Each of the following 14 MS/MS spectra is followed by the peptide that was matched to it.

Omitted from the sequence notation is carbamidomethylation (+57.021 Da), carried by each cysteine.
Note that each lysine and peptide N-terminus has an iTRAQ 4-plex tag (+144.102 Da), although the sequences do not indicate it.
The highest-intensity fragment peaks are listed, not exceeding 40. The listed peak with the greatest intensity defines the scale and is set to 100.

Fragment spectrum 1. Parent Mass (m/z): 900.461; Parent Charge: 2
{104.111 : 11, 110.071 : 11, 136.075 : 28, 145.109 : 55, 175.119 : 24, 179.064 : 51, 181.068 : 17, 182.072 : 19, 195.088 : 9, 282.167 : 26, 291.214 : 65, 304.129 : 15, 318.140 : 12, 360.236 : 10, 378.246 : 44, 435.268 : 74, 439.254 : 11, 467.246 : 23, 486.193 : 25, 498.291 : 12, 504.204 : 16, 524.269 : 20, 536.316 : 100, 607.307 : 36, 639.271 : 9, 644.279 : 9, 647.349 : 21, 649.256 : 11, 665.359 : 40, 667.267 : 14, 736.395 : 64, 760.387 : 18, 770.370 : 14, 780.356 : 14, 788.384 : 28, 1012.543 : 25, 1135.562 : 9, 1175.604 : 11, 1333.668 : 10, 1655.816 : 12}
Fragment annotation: 110.071: imm. H, 136.075: imm. Y, 145.109: intact tag, 282.167: b1, 291.214: y1, 360.236: y2-H2O, 378.246: y2, 435.268: y3, 439.254: a3, 467.246: b3, 524.269: b4, 536.316: y4, 607.307: b5-H2O, 647.349: y5-H2O, 665.359: y5, 736.395: y6, 760.387: a6, 770.370: b6-H2O, 788.384: b6, 1012.543: y8, 1135.562: b9, 1175.604: y9, 1333.668: y11
Peptide call: HGQGTYLYAETGSK, probability 99%

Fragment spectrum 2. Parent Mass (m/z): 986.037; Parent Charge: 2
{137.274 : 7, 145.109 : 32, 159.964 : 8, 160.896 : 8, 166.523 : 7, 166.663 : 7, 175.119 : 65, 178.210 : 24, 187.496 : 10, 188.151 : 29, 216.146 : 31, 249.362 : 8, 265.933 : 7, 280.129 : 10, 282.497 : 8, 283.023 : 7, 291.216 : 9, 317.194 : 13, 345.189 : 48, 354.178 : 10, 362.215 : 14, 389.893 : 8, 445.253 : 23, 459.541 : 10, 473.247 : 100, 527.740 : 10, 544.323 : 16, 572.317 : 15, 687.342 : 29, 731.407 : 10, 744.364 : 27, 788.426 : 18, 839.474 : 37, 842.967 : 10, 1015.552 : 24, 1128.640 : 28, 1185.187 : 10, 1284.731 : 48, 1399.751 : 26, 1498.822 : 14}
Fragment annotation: 145.109: intact tag, 175.119: y1, 188.151: a1, 216.146: b1, 317.194: a2, 345.189: b2, 445.253: a3, 473.247: b3, 544.323: a4, 572.317: b4, 687.342: b5, 731.407: y6, 744.364: b6, 788.426: y7, 1015.552: y9, 1128.640: y10, 1284.731: y12, 1399.751: y13, 1498.822: y14
Peptide call: AEQVDGVINLGNSLIER, probability 99%

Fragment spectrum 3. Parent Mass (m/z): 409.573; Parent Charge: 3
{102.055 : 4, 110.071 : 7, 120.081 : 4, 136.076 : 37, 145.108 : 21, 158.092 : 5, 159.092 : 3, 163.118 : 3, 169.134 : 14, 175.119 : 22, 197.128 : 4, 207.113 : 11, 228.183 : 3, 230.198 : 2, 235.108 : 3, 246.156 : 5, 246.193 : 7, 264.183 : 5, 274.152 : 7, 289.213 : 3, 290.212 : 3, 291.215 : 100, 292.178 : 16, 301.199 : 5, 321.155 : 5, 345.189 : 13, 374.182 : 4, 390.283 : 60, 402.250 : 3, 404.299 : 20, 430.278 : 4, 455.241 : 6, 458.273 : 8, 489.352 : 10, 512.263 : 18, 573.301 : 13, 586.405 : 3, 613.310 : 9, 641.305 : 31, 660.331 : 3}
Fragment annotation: 102.055: imm. E, 120.081: imm. F, 136.076: imm. Y, 145.108: intact tag, 169.134: internal PV-CO, 197.128: internal PV, 264.183: a1, 291.215: y1, 292.178: b1, 390.283: y2, 455.241: b2, 489.352: y3, 512.263: b3, 586.405: y4, 613.310: a4, 641.305: b4
Peptide call: FYGEPVVK, probability 99%

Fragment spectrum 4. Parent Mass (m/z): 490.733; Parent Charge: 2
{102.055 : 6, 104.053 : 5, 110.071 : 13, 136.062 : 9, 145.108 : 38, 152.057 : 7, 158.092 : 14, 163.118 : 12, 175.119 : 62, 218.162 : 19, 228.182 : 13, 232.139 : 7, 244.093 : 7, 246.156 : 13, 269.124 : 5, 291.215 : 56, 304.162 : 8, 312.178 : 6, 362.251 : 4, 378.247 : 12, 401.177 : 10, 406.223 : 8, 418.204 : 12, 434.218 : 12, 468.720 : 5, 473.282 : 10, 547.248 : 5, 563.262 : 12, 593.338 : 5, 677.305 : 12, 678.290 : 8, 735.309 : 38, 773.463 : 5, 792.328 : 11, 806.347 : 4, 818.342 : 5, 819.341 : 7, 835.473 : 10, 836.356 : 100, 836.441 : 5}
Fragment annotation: 102.055: imm. E, 104.053: imm. M, 145.108: intact tag, 158.092: y1-NH3, 175.119: y1, 218.162: a1, 244.093: internal EN, 246.156: b1, 304.162: y2, 401.177: y3-NH3, 406.223: a3, 418.204: y3, 434.218: b3, 547.248: y4, 563.262: b4, 677.305: b5, 678.290: y5, 735.309: y6, 806.347: b6
Peptide call: TGMENER, probability 99%

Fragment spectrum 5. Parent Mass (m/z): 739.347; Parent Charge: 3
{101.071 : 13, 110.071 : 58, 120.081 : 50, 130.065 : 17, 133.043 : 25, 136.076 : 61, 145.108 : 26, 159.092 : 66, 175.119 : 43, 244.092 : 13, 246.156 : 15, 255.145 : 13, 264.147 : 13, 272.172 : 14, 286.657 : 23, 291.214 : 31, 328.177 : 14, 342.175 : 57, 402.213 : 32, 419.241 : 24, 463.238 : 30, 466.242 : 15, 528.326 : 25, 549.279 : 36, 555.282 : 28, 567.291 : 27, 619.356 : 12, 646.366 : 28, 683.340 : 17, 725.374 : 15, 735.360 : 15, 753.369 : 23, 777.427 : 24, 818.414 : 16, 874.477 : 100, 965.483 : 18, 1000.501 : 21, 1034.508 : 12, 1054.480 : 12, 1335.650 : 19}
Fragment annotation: 101.071: imm. Q, 120.081: imm. F, 133.043: imm. C(cam), 136.076: imm. Y, 145.108: intact tag, 159.092: imm. W, 175.119: y1, 244.092: internal DQ, 246.156: b1, 402.213: y3-NH3, 419.241: y3, 466.242: b3, 549.279: b4-H2O, 567.291: b4, 619.356: y5, 725.374: a5, 735.360: b5-H2O, 753.369: b5, 777.427: y7, 874.477: y8, 1034.508: y9, 1054.480: b7
Peptide call: TYGTWWDQCPSASLPFR, probability 98%

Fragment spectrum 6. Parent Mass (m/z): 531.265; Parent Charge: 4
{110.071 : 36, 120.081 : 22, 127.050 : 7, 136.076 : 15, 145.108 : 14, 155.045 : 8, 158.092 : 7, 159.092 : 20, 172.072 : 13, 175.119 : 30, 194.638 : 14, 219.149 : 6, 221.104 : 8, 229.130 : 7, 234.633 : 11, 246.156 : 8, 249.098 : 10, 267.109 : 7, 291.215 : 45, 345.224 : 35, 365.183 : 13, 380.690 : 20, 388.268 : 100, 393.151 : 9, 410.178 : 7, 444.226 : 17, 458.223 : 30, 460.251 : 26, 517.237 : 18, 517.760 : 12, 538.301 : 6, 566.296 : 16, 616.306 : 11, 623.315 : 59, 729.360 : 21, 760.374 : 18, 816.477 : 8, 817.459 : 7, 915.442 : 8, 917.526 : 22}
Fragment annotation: 110.071: imm. H, 120.081: imm. F, 136.076: imm. Y, 145.108: intact tag, 159.092: imm. W, 194.638: y2++, 291.215: y1, 365.183: b4++, 388.268: y2, 458.223: b5++, 538.301: a3, 566.296: b3, 729.360: b4, 915.442: b5
Peptide call: HFHYWFVESQNDPK, probability 90%

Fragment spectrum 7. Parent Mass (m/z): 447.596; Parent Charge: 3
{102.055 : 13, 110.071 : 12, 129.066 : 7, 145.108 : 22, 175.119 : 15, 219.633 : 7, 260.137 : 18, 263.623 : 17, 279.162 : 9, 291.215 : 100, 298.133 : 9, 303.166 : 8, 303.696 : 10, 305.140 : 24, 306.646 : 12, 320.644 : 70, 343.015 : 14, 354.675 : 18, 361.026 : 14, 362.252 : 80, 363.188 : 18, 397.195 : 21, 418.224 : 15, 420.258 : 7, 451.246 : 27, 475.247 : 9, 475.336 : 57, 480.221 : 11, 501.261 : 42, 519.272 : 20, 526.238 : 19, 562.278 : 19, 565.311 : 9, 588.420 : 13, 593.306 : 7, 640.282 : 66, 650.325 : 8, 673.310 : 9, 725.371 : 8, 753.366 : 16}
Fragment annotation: 102.055: imm. E, 110.071: imm. H, 145.108: intact tag, 260.137: b1, 263.623: b3++, 291.215: y1, 320.644: b4++, 362.252: y2, 397.195: b2, 475.336: y3, 526.238: b3, 588.420: y4, 640.282: b4, 725.371: a5, 753.366: b5
Peptide call: DHENIIIAK, probability 99%

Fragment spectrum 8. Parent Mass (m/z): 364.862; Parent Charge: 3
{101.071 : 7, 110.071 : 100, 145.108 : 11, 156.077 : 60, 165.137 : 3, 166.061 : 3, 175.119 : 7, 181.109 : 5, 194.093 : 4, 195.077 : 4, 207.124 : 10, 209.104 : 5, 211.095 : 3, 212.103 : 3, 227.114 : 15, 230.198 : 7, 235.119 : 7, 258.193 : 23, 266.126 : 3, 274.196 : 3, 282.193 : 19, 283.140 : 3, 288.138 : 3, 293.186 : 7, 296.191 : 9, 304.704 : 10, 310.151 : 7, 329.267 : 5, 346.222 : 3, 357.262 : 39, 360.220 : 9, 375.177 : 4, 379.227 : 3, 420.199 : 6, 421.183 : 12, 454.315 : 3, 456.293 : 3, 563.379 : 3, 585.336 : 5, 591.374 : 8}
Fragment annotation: 101.071: imm. Q, 110.071: imm. H, 145.108: intact tag, 156.077: y1, 207.124: internal PH-CO, 209.104: y2-H2O, 227.114: y2, 230.198: a1, 235.119: internal PH, 258.193: b1, 266.126: internal HQ, 296.191: b4++, 310.151: y3-CH4SO, 329.267: a2, 357.262: b2, 360.220: b5++, 454.315: b3, 563.379: a4, 591.374: b4
Peptide call: LVPHQM[+15.9949]AH, probability 99%

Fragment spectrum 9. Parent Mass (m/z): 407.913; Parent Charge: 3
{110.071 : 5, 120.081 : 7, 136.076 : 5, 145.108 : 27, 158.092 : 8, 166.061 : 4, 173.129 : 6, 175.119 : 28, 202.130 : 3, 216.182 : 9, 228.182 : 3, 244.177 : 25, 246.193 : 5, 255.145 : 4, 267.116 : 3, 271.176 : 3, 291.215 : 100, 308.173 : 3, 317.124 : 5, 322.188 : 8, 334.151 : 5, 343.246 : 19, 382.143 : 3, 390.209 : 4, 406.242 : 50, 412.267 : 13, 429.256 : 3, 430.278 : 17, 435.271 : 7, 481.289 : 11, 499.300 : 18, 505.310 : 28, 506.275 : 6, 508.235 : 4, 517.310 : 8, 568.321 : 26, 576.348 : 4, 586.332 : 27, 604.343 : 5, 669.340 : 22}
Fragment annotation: 145.108: intact tag, 216.182: a1, 244.177: b1, 291.215: y1, 343.246: b2, 406.242: y2, 412.267: b3-H2O, 430.278: b3, 499.300: b4-H2O, 505.310: y3, 517.310: b4, 576.348: a5, 586.332: b5-H2O, 604.343: b5
Peptide call: VVSSSIVDK, probability 99%

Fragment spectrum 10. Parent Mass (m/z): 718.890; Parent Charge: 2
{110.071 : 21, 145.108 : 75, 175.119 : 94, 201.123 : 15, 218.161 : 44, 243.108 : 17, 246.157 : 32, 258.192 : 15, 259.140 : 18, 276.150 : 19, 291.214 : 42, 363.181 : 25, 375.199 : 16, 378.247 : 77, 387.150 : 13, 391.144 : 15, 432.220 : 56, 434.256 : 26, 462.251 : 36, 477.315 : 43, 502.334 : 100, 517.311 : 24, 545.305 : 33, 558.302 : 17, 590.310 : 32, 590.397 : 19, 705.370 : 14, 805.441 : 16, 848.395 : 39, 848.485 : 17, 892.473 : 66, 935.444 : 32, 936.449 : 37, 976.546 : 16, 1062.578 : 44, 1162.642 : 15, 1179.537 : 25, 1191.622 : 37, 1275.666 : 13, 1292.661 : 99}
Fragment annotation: 145.108: intact tag, 175.119: y1, 201.123: internal IS, 218.161: a1, 246.157: b1, 259.140: y2-NH3, 375.199: b2, 391.144: internal STSD, 432.220: b3, 502.334: y4, 517.311: a4, 545.305: b4, 805.441: y7, 892.473: y8, 935.444: b8, 936.449: b8 isotope, 1062.578: y10, 1191.622: y11
Peptide call: TEGISTSDIITR, probability 99%

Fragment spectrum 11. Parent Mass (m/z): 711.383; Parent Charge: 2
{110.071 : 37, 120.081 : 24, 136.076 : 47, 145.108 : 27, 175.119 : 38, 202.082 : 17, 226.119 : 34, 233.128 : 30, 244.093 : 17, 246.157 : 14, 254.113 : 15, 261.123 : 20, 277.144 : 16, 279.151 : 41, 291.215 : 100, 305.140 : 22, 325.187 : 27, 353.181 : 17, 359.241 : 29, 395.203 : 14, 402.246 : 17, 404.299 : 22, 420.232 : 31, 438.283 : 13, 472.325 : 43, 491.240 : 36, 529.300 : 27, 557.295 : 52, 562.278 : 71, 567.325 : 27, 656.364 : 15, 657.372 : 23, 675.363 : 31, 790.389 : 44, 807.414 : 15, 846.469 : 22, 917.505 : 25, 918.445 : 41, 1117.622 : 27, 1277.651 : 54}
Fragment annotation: 145.108: intact tag, 175.119: y1, 277.144: a1, 305.140: b1, 846.469: y8, 917.505: y9, 1117.622: y11
Peptide call: CSLASEVAALTR, probability 90%

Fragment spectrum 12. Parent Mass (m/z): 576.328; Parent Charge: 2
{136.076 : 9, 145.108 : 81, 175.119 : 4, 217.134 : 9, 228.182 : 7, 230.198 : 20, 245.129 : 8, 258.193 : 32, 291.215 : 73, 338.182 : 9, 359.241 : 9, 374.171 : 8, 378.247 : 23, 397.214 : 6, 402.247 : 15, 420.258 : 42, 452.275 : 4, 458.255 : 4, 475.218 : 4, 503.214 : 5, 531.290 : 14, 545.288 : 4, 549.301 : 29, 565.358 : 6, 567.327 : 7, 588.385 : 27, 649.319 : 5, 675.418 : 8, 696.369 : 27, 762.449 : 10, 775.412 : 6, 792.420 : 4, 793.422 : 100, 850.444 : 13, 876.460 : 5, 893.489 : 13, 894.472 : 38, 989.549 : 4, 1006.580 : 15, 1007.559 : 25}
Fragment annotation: 145.108: intact tag, 217.134: internal PF-CO, 230.198: a1, 245.129: internal PF, 258.193: b1, 291.215: y1, 359.241: b2, 374.171: internal PFE, 397.214: y5++, 402.247: y2-H2O, 420.258: y2, 475.218: internal TPFE, 503.214: internal PFEE, 531.290: y3-H2O, 549.301: y3, 567.327: prec-H2O++, 696.369: y4, 775.412: y5-H2O, 793.422: y5, 876.460: y6-H2O, 894.472: y6
Peptide call: ITPFEEK, probability 99%

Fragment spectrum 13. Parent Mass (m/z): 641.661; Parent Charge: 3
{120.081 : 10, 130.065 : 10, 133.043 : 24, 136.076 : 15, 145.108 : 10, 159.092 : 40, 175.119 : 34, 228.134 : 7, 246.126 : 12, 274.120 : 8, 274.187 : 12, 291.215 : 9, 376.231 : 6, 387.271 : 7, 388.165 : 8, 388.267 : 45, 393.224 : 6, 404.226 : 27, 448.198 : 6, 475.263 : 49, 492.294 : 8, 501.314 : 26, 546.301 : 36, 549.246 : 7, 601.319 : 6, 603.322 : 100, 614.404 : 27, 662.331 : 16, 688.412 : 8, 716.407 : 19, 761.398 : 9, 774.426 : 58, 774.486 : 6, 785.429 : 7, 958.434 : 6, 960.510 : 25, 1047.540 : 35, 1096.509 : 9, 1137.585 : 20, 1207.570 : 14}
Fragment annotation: 133.043: imm. C(cam), 145.108: intact tag, 159.092: imm. W, 175.119: y1, 228.134: internal IN, 246.126: internal LC-CO, 274.120: internal LC, 274.187: y2, 376.231: a3, 387.271: y3, 388.165: internal CIN, 404.226: b3, 475.263: b4, 501.314: y4, 546.301: b5, 603.322: b6, 614.404: y5, 688.412: a7, 716.407: b7, 774.426: y6, 960.510: y7, 1047.540: y8, 1207.570: y9
Peptide call: STAAAGLCSWCINIVR, probability 99%

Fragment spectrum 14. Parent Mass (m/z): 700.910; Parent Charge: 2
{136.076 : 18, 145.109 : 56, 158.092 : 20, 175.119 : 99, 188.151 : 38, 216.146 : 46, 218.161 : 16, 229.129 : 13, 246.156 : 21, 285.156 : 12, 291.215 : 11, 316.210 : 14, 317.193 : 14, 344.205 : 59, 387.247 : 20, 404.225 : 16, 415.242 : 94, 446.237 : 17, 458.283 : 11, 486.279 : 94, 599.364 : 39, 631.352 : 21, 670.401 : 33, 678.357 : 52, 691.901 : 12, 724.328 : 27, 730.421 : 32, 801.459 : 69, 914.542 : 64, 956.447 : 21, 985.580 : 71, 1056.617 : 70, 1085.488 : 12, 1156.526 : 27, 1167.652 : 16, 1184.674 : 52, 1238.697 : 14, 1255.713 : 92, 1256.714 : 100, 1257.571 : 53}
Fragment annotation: 145.109: intact tag, 158.092: y1-NH3, 175.119: y1, 188.151: a1, 216.146: b1, 229.129: y2-NH3, 246.156: y2, 285.156: internal AVN, 316.210: a2, 317.193: y3, 344.205: b2, 387.247: a3, 404.225: y4, 415.242: b3, 458.283: a4, 486.279: b4, 599.364: b5, 631.352: y6, 670.401: b6, 691.901: prec-NH3++, 730.421: y7, 801.459: y8, 914.542: y9, 985.580: y10, 1056.617: y11, 1167.652: y12-NH3, 1184.674: y12
Peptide call: AQAALAVNISAAR selected as M+1, probability 90%

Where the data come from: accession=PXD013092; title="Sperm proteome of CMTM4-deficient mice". Taxon: Mus musculus. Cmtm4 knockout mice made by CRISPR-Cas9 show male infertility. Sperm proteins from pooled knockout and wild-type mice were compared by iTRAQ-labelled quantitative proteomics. Recorded for this sample: material: sperm; itraq mix: Cmtm4 knockout and wild type. enzyme=trypsin. MS used: Q Exactive.